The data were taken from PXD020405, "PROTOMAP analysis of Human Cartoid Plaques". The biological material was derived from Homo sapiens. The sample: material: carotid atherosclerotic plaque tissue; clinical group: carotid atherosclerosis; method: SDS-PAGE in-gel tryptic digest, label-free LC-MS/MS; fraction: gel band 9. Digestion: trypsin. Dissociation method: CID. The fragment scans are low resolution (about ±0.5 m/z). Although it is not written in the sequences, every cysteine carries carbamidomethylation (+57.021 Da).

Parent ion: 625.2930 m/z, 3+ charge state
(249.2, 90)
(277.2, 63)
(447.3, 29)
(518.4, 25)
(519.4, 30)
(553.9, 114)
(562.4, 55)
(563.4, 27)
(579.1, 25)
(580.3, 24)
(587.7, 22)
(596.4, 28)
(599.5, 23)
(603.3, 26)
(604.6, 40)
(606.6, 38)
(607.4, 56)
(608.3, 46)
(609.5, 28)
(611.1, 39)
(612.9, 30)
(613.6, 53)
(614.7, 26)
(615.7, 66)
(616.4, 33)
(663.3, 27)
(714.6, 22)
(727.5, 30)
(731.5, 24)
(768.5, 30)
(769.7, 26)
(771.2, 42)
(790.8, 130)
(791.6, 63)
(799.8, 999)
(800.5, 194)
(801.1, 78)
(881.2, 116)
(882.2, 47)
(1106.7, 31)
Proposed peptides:
1. LYGSEAFATD[Dehydrated]FQDSAAAK	0.45
2. LYGSEAFAT[Dehydrated]DFQDSAAAK	0.40
Source protein: Alpha-1-antichymotrypsin (SERPINA3, P01011) | Position in protein: 160-177 | Protein's organism: Homo sapiens | Neutral mass: 1872.857 Da
Peaks accounted for (first sequence):
y5 447.3
y6 562.4
y10++ 518.4
y11 1106.7
y11++ 553.9
y14++ 727.5
y15++ 771.2
y16++ 799.8
y17++ 881.2
b2 277.2
b7 768.5
b10++ 519.4
b13++ 714.6
y16-H2O++ 790.8
a2 249.2
y6 isotope 563.4